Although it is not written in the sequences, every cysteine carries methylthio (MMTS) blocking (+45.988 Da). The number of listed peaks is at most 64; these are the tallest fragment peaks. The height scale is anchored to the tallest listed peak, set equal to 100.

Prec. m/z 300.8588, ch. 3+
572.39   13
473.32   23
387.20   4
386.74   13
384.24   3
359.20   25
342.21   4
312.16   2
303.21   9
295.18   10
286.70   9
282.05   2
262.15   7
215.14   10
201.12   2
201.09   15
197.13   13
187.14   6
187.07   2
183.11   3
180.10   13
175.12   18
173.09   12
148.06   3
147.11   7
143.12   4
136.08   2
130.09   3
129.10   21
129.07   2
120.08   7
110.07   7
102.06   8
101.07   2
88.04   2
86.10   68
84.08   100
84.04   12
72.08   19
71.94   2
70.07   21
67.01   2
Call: KAEVGLKR [firm]
Elemental formula: C39H73N13O11
Mass error: -0.8 ppm
Share of listed intensity explained: 61%
Backbone bonds with an ion: 5 of 7
Observed mass: 899.555 Da
Order not fixed by the main ion series: A2-E3, G5-L6
Labelled peaks: imm(V) 72.08 | imm(E-H2O) 84.04 | imm(K-NH3) 84.08 | imm(L/I) 86.10 | imm(E) 102.06 | y1 175.12 | b2-NH3 183.11 | y5^2 286.70 | p-NH3^3 295.18 | y2 303.21 | b3-NH3 312.16 | y6-H2O^2 342.21 | y7^2 386.74 | y4 473.32 | y5 572.39

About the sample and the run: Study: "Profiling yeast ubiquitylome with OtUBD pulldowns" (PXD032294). Organism: Saccharomyces cerevisiae. Experimental condition: material: whole cell lysate, affinity pulldown eluate; medium: YPD; time: mid-exponential phase. The proteins had been digested by trypsin. Tandem mass spectra were obtained on Q Exactive.